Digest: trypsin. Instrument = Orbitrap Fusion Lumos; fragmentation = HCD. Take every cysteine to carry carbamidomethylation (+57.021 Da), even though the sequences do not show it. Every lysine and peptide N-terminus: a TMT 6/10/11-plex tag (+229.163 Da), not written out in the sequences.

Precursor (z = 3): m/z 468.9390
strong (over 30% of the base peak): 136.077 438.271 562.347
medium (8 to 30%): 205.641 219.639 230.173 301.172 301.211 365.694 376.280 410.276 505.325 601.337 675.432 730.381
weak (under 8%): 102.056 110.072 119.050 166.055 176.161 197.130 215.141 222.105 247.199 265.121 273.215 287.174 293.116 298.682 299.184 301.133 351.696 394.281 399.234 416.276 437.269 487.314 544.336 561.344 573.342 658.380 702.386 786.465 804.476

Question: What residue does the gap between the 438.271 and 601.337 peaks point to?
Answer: They sit 163.066 apart, and that matches tyrosine (Y) (residue mass 163.063).

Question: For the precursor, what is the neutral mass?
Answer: From (m/z − 1.00728) × 3 we get 1403.795 Da.

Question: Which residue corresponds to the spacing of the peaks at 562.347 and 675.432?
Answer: With a residue mass of 113.084, leucine or isoleucine (L/I) matches the gap of 113.085.

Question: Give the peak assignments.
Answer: y1+ (376.280), y2+ (505.325), y3+ (562.347), y4+ (675.432), y5+ (804.476), b1+ (301.211), b2+ (438.271), b2++ (219.639), b3+ (601.337), b3++ (301.172), b4+ (730.381), b4++ (365.694), y2-H2O+ (487.314), y3-H2O+ (544.336), y5-H2O+ (786.465), a1+ (273.215), a2+ (410.276), a3+ (573.342), a4+ (702.386), YE-CO internal (265.121), YE internal (293.116), HY internal (301.133), immonium E (102.056), immonium H (110.072), immonium Y (136.077), cleaved tag (230.173)

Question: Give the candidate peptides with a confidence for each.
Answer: AHYEIGEK
Match probability: 99%

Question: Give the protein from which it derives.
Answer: Serine--tRNA ligase (serS, B8FXX3), residues 138 to 145.

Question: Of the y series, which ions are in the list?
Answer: y1, y2, y3, y4 and y5.

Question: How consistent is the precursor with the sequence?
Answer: That is an error of +9.7 ppm, since the calculated m/z is 468.9344.